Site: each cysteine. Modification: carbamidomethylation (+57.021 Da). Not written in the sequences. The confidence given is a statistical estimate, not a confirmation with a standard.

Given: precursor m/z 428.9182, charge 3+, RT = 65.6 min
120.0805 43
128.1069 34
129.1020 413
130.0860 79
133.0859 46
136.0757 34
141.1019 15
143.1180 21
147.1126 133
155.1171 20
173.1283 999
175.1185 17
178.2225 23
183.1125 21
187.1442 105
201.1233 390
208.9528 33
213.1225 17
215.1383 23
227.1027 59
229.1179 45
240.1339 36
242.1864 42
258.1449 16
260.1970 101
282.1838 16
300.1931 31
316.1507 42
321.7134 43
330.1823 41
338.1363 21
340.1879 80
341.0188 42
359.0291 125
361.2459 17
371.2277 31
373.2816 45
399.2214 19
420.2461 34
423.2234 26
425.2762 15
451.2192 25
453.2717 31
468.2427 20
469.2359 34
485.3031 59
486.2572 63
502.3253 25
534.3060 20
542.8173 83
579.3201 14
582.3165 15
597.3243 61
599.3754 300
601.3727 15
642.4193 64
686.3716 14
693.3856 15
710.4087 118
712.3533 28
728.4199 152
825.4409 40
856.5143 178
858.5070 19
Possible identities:
1. SLDIKEPEILK 99%
Formula: C58H101N13O19
Calculated mass: 1283.7337 Da
Share of listed intensity explained: 78%
Bond coverage: 9 of 10
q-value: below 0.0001
Protein: Testis-expressed protein 2 (TEX2, Q8IWB9)
Position in protein: 538-548
Precursor neutral mass: 1283.733 Da
Marked peaks:
120.0805 43 ?
128.1069 34 ?
129.1020 413 y1-H2O
130.0860 79 y1-NH3
133.0859 46 ?
136.0757 34 ?
141.1019 15 ?
143.1180 21 ?
147.1126 133 y1
155.1171 20 ?
173.1283 999 a2
175.1185 17 ?
178.2225 23 ?
183.1125 21 b2-H2O
187.1442 105 y3^2
201.1233 390 b2
208.9528 33 ?
213.1225 17 ?
215.1383 23 ?
227.1027 59 internal-EP
229.1179 45 internal-LD
240.1339 36 internal-KE-H2O
242.1864 42 y2-H2O
258.1449 16 internal-KE
260.1970 101 y2
282.1838 16 ?
300.1931 31 y5^2
316.1507 42 b3
321.7134 43 ?
330.1823 41 ?
338.1363 21 ?
340.1879 80 internal-PEI
341.0188 42 ?
359.0291 125 ?
361.2459 17 ?
371.2277 31 internal-IKE
373.2816 45 y3
399.2214 19 ?
420.2461 34 y7-NH3^2
423.2234 26 ?
425.2762 15 ?
451.2192 25 ?
453.2717 31 internal-PEIL
468.2427 20 ?
469.2359 34 ?
485.3031 59 y8^2
486.2572 63 internal-DIKE
502.3253 25 y4
534.3060 20 y9-NH3^2
542.8173 83 y9^2
579.3201 14 ?
582.3165 15 ?
597.3243 61 ?
599.3754 300 y5
601.3727 15 ?
642.4193 64 ?
686.3716 14 b6
693.3856 15 ?
710.4087 118 y6-H2O
712.3533 28 ?
728.4199 152 y6
825.4409 40 ?
856.5143 178 y7
858.5070 19 ?

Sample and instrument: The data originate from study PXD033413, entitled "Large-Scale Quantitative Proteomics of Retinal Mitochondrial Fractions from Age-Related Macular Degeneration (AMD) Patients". In terms of species, the sample is from Homo sapiens. Sample details: material: retinal pigment epithelium, organelle-enriched fraction; clinical group: no AMD (Minnesota Grading System stage 1). The digest was prepared with trypsin. Mass spectrometer used: Orbitrap Fusion Lumos.